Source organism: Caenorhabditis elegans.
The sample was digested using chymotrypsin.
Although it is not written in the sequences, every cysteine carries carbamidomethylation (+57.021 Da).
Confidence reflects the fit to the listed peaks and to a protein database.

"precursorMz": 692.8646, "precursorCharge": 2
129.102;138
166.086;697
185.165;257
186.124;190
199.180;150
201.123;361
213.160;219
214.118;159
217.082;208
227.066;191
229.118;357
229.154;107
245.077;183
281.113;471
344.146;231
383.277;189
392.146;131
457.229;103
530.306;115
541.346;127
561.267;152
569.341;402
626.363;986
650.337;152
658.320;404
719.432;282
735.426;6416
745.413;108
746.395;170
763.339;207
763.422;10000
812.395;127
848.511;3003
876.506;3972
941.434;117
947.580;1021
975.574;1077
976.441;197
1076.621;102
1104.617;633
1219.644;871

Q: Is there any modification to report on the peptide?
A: No reportable modification.

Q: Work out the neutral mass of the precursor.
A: The calculation (m/z − 1.00728) × 2 returns 1383.715 Da.

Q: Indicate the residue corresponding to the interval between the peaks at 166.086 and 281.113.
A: They sit 115.027 apart, and that matches aspartate (D) (residue mass 115.027).

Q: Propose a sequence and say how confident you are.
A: LLRGEGHLVEDF
Est. probability: 99%

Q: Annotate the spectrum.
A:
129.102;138 ?
166.086;697 y_1
185.165;257 internal LV-CO
186.124;190 ?
199.180;150 a_2
201.123;361 internal VE-CO
213.160;219 internal LV
214.118;159 ?
217.082;208 internal ED-CO
227.066;191 internal ED-H2O
229.118;357 internal VE
229.154;107 ?
245.077;183 internal ED
281.113;471 y_2
344.146;231 internal VED
383.277;189 b_3
392.146;131 y_3-H2O
457.229;103 internal LVED
530.306;115 ?
541.346;127 a_5
561.267;152 ?
569.341;402 b_5
626.363;986 b_6
650.337;152 ?
658.320;404 ?
719.432;282 ?
735.426;6416 a_7
745.413;108 b_7-H2O
746.395;170 b_7-NH3
763.339;207 ?
763.422;10000 b_7
812.395;127 ?
848.511;3003 a_8
876.506;3972 b_8
941.434;117 ?
947.580;1021 a_9
975.574;1077 b_9
976.441;197 ?
1076.621;102 a_10
1104.617;633 b_10
1219.644;871 b_11